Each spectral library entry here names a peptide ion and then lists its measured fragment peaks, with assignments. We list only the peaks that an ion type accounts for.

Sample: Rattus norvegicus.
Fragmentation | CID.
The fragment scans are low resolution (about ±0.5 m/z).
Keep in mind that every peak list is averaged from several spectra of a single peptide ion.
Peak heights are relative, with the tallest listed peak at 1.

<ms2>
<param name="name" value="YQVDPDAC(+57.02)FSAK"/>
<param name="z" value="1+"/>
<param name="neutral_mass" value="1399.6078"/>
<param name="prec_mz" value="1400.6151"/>
<mz>612.30 683.30 684.40 895.30 896.30 949.40 1010.50 1109.50 1183.50 1236.50 1237.40 1382.60</mz>
<intensity>0.04 0.27 0.04 1.00 0.11 0.02 0.06 0.04 0.03 0.02 0.01 0.09</intensity>
<ion>"y5" "y6" "y6 M+1" "y8" "y8 M+1" "b8" "y9" "y10" "b10" "b11-18" "b11-18 M+1" "precursor-18"</ion>
</ms2>
Estimated probability: 99%

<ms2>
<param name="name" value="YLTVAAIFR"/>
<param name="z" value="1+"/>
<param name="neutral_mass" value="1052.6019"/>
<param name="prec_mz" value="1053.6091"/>
<mz>506.30 507.30 530.20 531.20 577.40 578.30 601.20 602.20 619.30 620.30 676.40 677.40 714.30 715.30 777.50 778.50 861.30 862.40 1035.50 1036.50</mz>
<intensity>0.15 0.04 0.15 0.04 0.10 0.04 0.75 0.19 0.14 0.05 0.13 0.06 0.32 0.09 0.11 0.04 0.10 0.05 0.78 1.00</intensity>
<ion>"y4" "y4 M+1" "b5-18" "b5-18 M+1" "y5" "y5 M+1" "b6-18" "b6-18 M+1" "b6" "b6 M+1" "y6" "y6 M+1" "b7-18" "b7-18 M+1" "y7" "y7 M+1" "b8-18" "b8-18 M+1" "precursor-18" "precursor-17"</ion>
</ms2>
Estimated probability: 99%